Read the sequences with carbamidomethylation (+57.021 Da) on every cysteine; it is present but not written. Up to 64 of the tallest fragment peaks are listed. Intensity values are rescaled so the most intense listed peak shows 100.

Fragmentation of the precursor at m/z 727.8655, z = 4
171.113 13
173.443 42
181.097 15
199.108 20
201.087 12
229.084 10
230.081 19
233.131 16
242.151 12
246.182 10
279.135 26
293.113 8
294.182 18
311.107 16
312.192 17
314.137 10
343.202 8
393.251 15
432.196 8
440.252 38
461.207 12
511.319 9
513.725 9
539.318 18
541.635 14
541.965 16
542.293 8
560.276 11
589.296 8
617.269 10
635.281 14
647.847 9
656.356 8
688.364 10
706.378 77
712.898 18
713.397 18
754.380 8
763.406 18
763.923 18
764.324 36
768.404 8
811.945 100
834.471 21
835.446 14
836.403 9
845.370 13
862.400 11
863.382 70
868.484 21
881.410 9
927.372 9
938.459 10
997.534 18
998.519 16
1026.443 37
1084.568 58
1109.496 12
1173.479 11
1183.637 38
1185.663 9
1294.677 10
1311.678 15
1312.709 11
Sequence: (carb)-DSNKYEVYMLPTLQVSYKPTDFVK
P(correct): 60%
Competing matches: DSNK(carb)YEVYMLPTLQVSYKPTDFVK [10%]
Annotation (best match):
y2 +VK	246.182
y3 +F	393.251
y6 +PTD	706.378
y7 +K	834.471
y8 +Y	997.534
y9 +S	1084.568
y10 +V	1183.637
y11 +Q	1311.678
y11²⁺	656.356
y12²⁺ +L	712.898
y13²⁺ +T	763.406
y14²⁺ +P	811.945
y14³⁺	541.635
y15²⁺ +L	868.484
b9	1173.479
y6-H2O	688.364
y11-NH3	1294.677
y11-NH3²⁺	647.847
b10-NH3²⁺	635.281
int LPT-H2O	294.182
int LPT	312.192
int PTD	314.137
int PTLQ	440.252
int PTDF	461.207
int PTLQV	539.318
int PTDFV	560.276
y14³⁺ M+1	541.965
y12²⁺ M+1	713.397

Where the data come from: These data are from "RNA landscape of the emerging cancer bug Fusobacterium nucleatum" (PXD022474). The origin of the sample is Fusobacterium nucleatum subsp. nucleatum ATCC 23726. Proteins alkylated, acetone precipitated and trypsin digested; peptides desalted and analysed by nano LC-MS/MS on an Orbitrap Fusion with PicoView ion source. The sample: strain: ATCC 23726. Peptides were produced with trypsin as the protease. Fragmentation: HCD; instrument: Orbitrap Fusion.